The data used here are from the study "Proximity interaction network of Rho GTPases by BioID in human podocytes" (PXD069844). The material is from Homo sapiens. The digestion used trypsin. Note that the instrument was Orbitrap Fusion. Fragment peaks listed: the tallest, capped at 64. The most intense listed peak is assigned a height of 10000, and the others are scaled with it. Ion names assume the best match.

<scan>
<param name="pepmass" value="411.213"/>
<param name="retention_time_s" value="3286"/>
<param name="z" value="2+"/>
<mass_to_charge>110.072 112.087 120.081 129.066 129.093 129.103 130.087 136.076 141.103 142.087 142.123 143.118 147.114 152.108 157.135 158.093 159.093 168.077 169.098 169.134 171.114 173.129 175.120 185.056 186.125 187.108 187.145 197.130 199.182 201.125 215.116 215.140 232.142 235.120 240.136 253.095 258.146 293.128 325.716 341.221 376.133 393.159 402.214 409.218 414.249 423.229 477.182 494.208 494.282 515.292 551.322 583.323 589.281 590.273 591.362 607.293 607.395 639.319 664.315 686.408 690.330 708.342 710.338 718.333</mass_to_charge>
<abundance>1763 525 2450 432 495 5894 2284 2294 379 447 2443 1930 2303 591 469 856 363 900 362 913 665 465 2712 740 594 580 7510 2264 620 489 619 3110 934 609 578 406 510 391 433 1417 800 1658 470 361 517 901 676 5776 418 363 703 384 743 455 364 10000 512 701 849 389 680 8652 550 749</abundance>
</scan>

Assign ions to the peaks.
- y1 +R, 175.120
- y2 +G, 232.142
- y3 +C[+58.0055], 393.159
- y4 +T, 494.208
- y5 +L, 607.293
- y6 +T, 708.342
- b2 +IT, 215.140
- y1-NH3, 158.093
- y2-NH3, 215.116
- y3-NH3, 376.133
- y4-NH3, 477.182
- y5-H2O, 589.281
- y6-H2O, 690.330
- b2-H2O, 197.130
- a2, 187.145
- p-H2O++, 402.214
- Imm-R-NH3, 112.087

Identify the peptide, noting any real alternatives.
ITLTC[+58.0055]GR (0.99)

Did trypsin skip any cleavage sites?
No, none.

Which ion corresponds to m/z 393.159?
It is y3 at m/z 393.159: the last 3 residues (CGR), charge 1+.